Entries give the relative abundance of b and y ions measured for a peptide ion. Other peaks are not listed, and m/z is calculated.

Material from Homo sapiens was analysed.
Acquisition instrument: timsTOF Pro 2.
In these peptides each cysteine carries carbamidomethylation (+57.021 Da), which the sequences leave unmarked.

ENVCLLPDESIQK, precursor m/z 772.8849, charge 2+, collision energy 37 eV
343.16 (749) b3, 475.29 (227) y4, 503.19 (999) b4, 604.33 (749) y5,
616.28 (545) b5, 729.36 (454) b6, 816.41 (976) y7, 929.49 (590) y8,
1070.48 (772) b9, 1202.61 (545) y10

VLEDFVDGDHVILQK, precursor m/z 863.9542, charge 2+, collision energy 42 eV
275.17 (264) y2, 342.20 (574) b3, 388.26 (723) y3, 457.23 (999) b4,
501.34 (586) y4, 600.41 (471) y5, 604.30 (115) b5, 703.37 (299) b6,
737.47 (321) y6, 818.39 (413) b7, 909.52 (126) y8, 1024.54 (287) y9,
1123.61 (299) y10, 1226.57 (471) b11, 1339.65 (115) b12

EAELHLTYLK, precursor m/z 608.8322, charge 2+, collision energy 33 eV
330.13 (659) b3, 423.26 (718) y3, 443.21 (81) b4, 524.31 (999) y4,
580.27 (289) b5, 637.39 (155) y5, 693.36 (533) b6, 774.45 (659) y6,
794.40 (74) b7, 887.53 (266) y7, 957.47 (81) b8, 1016.58 (244) y8,
1070.55 (392) b9

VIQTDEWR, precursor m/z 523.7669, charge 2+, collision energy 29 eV
361.20 (318) y2, 490.24 (511) y3, 605.27 (274) y4, 706.32 (674) y5,
834.37 (999) y6, 947.46 (207) y7

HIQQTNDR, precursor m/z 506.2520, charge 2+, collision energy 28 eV
251.15 (633) b2, 404.19 (563) y3, 505.24 (985) y4, 633.30 (774) y5,
761.35 (999) y6, 837.38 (591) b7, 874.44 (436) y7